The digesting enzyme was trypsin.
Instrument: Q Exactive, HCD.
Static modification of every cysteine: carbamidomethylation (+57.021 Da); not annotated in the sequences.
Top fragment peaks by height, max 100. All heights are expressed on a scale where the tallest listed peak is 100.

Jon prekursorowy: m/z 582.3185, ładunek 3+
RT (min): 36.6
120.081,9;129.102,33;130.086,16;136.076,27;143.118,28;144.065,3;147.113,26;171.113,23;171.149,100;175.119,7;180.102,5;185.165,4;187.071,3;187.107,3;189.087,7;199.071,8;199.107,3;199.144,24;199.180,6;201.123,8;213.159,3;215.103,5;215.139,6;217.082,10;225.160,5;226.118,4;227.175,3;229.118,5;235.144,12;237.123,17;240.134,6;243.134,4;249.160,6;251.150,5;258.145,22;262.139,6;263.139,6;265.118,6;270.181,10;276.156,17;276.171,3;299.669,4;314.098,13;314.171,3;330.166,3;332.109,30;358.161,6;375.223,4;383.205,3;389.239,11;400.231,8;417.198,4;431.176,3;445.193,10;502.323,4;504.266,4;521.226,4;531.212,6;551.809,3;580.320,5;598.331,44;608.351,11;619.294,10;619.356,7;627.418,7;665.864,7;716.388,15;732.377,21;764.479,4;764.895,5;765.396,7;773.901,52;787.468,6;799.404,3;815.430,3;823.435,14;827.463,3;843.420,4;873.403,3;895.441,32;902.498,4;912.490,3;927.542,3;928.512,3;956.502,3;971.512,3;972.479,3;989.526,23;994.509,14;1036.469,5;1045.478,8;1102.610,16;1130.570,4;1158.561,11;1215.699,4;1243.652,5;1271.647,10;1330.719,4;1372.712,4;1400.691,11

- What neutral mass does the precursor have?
  1743.934 Da, where the mass equals 3 times (m/z − 1.00728).

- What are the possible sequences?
  VVDTDLLSDREILEK - very strong, 99%

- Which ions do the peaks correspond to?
  a2 (171.149), y13²⁺ (773.901), y1-H2O (129.102), internal-DTD (332.109), y1 (147.113), b2 (199.144), y8 (989.526), y2-H2O (258.145), y2 (276.156), y1-NH3 (130.086), y9 (1102.610), y12²⁺ (716.388), y14²⁺ (823.435), internal-DTD-H2O (314.098), y10²⁺ (608.351), y3 (389.239), internal-DTDL (445.193), y13-H2O²⁺ 13C (765.396), y11²⁺ (665.864), y6 (787.468), y13-H2O²⁺ (764.895), y11 (1330.719), y7 (902.498), y10 (1215.699), y4 (502.323), y9²⁺ (551.809), internal-TDL (330.166), b3 (314.171), internal-VDTD (431.176), y8-H2O (971.512)

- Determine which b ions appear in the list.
  b2 and b3.

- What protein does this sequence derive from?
  Formylmethanofuran dehydrogenase subunit B (DNK57_03445, A0A842YQB5, Methanothermobacter thermautotrophicus), residues 406 to 420; it is shared, with other genes numbering 1.